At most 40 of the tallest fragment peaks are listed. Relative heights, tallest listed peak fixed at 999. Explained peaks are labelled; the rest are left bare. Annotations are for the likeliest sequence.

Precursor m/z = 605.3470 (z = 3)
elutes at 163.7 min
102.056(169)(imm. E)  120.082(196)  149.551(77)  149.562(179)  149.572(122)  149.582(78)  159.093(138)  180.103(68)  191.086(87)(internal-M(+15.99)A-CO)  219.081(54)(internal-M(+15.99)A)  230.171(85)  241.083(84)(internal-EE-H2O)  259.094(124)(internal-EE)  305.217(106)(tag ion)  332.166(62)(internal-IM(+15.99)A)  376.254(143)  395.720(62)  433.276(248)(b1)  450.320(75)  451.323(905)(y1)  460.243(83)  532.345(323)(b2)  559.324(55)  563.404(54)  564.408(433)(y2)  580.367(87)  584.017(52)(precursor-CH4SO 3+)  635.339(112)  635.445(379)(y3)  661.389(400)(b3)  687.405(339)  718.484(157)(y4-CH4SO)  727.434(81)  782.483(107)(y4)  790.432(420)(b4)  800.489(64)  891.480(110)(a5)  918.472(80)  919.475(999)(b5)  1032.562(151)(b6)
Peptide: (+304.21)-QVEEEIM(+15.99)ALK(+304.21) (prob. 99%)
Modified residues: a TMTpro tag on the N-terminus, oxidation on M7 and a TMTpro tag on K10
Molecular formula: C67[13C]14H138N14[15N]4O25S
Calculated mass: 1813.0152 Da
Precursor error: +2.2 ppm
Backbone bonds with an ion: 9 of 9
Protein match: Plectin (Plec, Q9QXS1)
Species: Mus musculus
Neutral mass: 1813.019 Da

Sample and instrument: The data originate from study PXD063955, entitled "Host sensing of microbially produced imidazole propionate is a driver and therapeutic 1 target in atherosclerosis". Sample: Mus musculus. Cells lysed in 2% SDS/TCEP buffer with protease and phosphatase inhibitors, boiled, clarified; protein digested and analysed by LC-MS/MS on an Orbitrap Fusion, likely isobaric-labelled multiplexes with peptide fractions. The digestion used trypsin. These are HCD spectra acquired on Orbitrap Fusion.